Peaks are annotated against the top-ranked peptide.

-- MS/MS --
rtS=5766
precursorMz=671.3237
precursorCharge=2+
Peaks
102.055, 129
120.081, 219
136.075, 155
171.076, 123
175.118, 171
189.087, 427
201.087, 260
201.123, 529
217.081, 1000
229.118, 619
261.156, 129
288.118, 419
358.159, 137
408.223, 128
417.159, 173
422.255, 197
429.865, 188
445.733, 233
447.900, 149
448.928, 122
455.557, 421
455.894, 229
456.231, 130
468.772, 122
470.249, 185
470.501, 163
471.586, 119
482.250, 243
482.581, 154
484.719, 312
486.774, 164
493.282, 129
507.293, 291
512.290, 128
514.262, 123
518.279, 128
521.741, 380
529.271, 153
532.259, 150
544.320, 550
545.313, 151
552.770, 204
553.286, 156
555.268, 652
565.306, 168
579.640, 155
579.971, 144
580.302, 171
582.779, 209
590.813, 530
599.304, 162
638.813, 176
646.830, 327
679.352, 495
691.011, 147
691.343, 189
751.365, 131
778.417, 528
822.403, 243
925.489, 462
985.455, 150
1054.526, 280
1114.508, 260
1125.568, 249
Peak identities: 175.118 [y1 +R]; 565.306 [y4 +YQV]; 679.352 [y5 +N]; 778.417 [y6 +V]; 925.489 [y7 +F]; 1054.526 [y8 +E]; 1125.568 [y9 +A]; 217.081 [b2 +SE]; 288.118 [b3 +A]; 417.159 [b4 +E]; 189.087 [a2]; 102.055 [E immonium]; 120.081 [F immonium]; 136.075 [Y immonium]
Best match: SEAEFVNYQVR (0.99)
Calculated mass: 1340.6361 Da; Precursor error: -2.4 ppm; Bond coverage: 7 of 10; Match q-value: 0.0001; Order taken from the database: S1-E2, Y8-V10

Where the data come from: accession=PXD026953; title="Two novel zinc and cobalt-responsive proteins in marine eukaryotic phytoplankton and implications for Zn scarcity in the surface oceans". Conditions of this sample: organism: Thalassiosira pseudonana; strain: CCMP1335; material: whole cells; treatment: zinc added (no cobalt); time: log phase; medium: EDTA-buffered trace metal seawater medium. The peptides result from digestion with trypsin. What were the spectra measured on? Q Exactive.